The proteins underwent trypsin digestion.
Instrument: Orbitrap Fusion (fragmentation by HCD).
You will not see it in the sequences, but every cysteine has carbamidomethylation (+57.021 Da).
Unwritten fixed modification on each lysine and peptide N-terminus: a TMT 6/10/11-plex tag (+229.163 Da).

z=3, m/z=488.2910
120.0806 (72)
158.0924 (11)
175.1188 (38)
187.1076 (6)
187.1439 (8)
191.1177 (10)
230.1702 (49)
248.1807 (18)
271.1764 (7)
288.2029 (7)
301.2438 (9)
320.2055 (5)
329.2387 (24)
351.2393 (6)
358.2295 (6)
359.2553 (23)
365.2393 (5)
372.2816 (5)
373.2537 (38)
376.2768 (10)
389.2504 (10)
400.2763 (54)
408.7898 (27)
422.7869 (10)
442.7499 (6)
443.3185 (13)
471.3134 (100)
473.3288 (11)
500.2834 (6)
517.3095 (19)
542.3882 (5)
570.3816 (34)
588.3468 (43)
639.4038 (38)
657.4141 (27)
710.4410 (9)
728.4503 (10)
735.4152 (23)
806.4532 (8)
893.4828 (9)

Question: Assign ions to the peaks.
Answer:
175.1188  y1
288.2029  y2
389.2504  y3
517.3095  y4
588.3468  y5
735.4152  y6
806.4532  y7
893.4828  y8
329.2387  b1
400.2763  b2
471.3134  b3
570.3816  b4
657.4141  b5
728.4503  b6
158.0924  y1-NH3
271.1764  y2-NH3
500.2834  y4-NH3
639.4038  b5-H2O
710.4410  b6-H2O
301.2438  a1
372.2816  a2
443.3185  a3
542.3882  a4
187.1076  internal VS
120.0806  Imm-F
230.1702  tag ion

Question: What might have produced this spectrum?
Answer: VAAVSAFAQTLR 0.99

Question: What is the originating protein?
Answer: Transcription factor RFX3 (Rfx3, A0A8I6AF97), residues 527 to 538.

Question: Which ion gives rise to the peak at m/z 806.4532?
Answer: For m/z 806.4532, the assignment is y7: the last 7 residues (AFAQTLR), charge 1+.

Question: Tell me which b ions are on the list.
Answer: b1, b2, b3, b4, b5 and b6.